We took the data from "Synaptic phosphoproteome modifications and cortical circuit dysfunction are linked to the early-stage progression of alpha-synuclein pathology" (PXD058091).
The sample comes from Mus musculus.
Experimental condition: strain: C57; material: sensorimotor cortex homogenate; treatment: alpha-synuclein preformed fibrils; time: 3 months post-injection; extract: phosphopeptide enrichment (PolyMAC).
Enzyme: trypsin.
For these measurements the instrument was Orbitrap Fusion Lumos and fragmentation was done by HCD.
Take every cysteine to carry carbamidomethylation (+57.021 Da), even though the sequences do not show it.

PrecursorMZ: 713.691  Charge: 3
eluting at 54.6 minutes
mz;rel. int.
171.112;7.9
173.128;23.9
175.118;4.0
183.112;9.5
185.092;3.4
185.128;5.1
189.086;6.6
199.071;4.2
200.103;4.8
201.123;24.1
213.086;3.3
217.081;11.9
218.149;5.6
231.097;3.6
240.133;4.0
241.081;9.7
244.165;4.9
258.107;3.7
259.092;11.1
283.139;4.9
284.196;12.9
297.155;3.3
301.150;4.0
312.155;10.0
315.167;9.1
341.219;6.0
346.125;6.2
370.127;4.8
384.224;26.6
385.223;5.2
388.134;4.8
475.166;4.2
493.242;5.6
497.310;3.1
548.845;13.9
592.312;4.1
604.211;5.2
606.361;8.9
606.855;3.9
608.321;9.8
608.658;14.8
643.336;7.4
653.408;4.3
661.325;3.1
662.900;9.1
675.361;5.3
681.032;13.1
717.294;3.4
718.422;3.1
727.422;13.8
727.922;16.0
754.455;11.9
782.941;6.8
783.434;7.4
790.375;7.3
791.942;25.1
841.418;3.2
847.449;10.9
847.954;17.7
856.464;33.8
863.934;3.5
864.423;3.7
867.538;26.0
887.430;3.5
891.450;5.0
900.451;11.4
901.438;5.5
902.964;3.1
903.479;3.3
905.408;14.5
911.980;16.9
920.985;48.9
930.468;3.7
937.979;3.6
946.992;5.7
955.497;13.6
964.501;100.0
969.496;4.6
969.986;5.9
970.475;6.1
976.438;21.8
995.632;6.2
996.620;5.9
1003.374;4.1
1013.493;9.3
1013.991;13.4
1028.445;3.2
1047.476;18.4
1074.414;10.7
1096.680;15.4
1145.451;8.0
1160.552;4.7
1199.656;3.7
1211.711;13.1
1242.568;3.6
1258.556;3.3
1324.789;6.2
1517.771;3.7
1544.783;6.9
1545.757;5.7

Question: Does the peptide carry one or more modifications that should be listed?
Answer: Yes, specifically phosphorylation on S16.

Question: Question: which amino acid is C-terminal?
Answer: K, lysine.

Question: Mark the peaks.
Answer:
m/z 218.149: y(2) +AK
m/z 969.986: y(16)++
m/z 1013.493: y(17)++ +S
m/z 201.123: b(2) +IS
m/z 717.294: b(6)
m/z 1544.783: b(13)
m/z 384.224: y(4)-H3PO4
m/z 497.310: y(5)-H3PO4
m/z 653.408: y(6)-H3PO4
m/z 754.455: y(7)-H3PO4
m/z 867.538: y(8)-H3PO4
m/z 995.632: y(9)-H3PO4
m/z 1096.680: y(10)-H3PO4
m/z 548.845: y(10)-H3PO4++
m/z 1211.711: y(11)-H3PO4
m/z 606.361: y(11)-H3PO4++
m/z 1324.789: y(12)-H3PO4
m/z 662.900: y(12)-H3PO4++
m/z 727.422: y(13)-H3PO4++
m/z 791.942: y(14)-H3PO4++
m/z 856.464: y(15)-H3PO4++
m/z 920.985: y(16)-H3PO4++
m/z 964.501: y(17)-H3PO4++
m/z 183.112: b(2)-H2O
m/z 312.155: b(3)-H2O
m/z 1028.445: b(9)-H2O
m/z 173.128: a(2)
m/z 681.032: precursor-H3PO4+++
m/z 189.086: internal SE-CO
m/z 199.071: internal SE-H2O
m/z 217.081: internal SE
m/z 231.097: internal EE-CO
m/z 241.081: internal EE-H2O
m/z 259.092: internal EE
m/z 346.125: internal SEE
m/z 370.127: internal EEE-H2O
m/z 388.134: internal EEE
m/z 475.166: internal SEEE
m/z 727.922: y(13)-H3PO4++ 13C
m/z 1013.991: y(17)++ 13C

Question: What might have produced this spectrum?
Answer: ISEEEELDTKLTRIPS[Phospho]AK [high]

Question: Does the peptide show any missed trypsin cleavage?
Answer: 2, on the C-terminal side of K10 and R13.

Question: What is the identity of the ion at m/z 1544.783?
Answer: The peak at m/z 1544.783 is b(13): the first 13 residues (ISEEEELDTKLTR), charge 1+.

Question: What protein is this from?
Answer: Astrocytic phosphoprotein PEA-15 (Pea15, Q62048), residues 89 to 106.